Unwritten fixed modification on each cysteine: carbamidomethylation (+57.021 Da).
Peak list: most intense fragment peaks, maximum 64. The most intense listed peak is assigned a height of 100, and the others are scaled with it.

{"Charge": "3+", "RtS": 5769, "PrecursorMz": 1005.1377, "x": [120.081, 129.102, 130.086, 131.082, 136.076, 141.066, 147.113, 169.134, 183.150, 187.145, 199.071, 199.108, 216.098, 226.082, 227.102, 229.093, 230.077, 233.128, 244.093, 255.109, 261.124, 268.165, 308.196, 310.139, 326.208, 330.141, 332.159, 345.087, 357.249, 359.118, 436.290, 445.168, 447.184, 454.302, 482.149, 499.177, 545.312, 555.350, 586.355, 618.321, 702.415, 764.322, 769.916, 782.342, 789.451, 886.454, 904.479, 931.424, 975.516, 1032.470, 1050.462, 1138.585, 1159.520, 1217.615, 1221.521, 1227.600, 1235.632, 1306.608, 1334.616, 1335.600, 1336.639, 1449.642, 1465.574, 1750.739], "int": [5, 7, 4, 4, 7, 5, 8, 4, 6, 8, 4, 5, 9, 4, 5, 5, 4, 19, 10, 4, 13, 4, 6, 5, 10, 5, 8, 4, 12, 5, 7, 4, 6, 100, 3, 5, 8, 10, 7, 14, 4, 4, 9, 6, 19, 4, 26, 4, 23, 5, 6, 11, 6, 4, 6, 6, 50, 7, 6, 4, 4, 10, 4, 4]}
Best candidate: GTNEDMVFRGNIDNNTPYAN[Deamidated]SFTPPIK
Reliability: 0.99
Other possibilities: none found
PTMs: deamidation on N20
Chemical formula: C131H197N35O45S
Calculated mass: 3012.3924 Da
Precursor error: -0.4 ppm
Matched intensity: 78%
Backbone bonds with an ion: 15 of 26
Source protein: EGF-like repeat and discoidin I-like domain-containing protein 3 (EDIL3, O43854)
Location: 264-290
Annotation:
120.08 → immonium F
129.10 → y1-18
130.09 → y1-17
131.08 → a2
136.08 → immonium Y
141.07 → b2-18
147.11 → y1
199.11 → TP internal
216.10 → TN internal
226.08 → NE-18 internal
229.09 → NN internal
230.08 → DN internal
233.13 → PY-28 internal
244.09 → NE internal
255.11 → b3-18
261.12 → PY internal
308.20 → PPI internal
330.14 → NNT internal
332.16 → PYA internal
357.25 → y3
359.12 → NED internal
436.29 → y4-18
445.17 → DNNT internal
447.18 → PYAN[Deamidated] internal
454.30 → y4
499.18 → b5-18
555.35 → y5
618.32 → y11^2+
702.42 → y6
782.34 → b14^2+
789.45 → y7
904.48 → y8
975.52 → y9
1050.46 → b9
1138.59 → y10
1217.62 → y11-18
1221.52 → b11
1235.63 → y11
1334.62 → b12
1449.64 → b13

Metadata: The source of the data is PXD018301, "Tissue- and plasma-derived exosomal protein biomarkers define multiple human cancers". Species listed for the study: Homo sapiens and Mus musculus. Conditions of this sample: material: exosomes from cell culture supernatant; extract: sequential ultracentrifugation, tryptic digest. The peptides come from proteins digested with trypsin. Dissociation method: HCD.